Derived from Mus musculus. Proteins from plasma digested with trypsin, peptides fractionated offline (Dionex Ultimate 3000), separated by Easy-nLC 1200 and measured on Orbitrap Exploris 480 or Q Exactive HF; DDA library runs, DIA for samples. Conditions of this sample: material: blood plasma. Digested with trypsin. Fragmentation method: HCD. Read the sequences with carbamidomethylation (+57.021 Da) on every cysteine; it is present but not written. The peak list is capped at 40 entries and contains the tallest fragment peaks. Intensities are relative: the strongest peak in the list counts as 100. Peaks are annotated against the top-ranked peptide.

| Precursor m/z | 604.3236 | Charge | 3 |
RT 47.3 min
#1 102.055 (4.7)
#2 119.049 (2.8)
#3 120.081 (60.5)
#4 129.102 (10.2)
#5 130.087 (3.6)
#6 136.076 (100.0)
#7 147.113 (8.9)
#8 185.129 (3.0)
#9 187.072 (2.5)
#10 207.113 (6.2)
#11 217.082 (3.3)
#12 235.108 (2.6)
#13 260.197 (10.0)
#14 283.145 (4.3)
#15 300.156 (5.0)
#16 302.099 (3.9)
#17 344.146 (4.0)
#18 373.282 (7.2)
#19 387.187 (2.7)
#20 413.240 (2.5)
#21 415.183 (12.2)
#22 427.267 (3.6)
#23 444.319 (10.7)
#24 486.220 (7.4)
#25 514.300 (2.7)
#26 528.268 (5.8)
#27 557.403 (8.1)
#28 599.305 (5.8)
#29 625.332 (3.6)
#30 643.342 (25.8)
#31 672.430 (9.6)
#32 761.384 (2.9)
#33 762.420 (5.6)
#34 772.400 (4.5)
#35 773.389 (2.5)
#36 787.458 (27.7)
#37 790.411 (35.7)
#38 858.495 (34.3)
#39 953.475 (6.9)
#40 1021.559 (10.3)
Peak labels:
- 147.113: y1
- 260.197: y2
- 373.282: y3
- 444.319: y4
- 557.403: y5
- 672.430: y6
- 787.458: y7
- 858.495: y8
- 1021.559: y9
- 427.267: b4
- 514.300: b5
- 643.342: b6
- 790.411: b7
- 953.475: b8
- 129.102: y1-H2O
- 130.087: y1-NH3
- 120.081: b2-H2O²⁺
- 625.332: b6-H2O
- 772.400: b7-H2O
- 773.389: b7-NH3
- 762.420: a7
- 185.129: IA internal
- 187.072: AD internal
- 207.113: YA-CO internal
- 217.082: SE internal
- 235.108: YA internal
- 300.156: DIA internal
- 302.099: ADD internal
- 344.146: DDI internal
- 387.187: GISE internal
- 413.240: DIAL internal
- 415.183: ADDI internal
- 102.055: imm E
- 136.076: imm Y
Best candidate: KQGISEFYADDIALLK (confidence 0.99)
PTMs: none | Intensity explained: 94% | Backbone bonds with an ion: 12 of 15 | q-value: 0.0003 | Residues the ladder does not order: K1-I4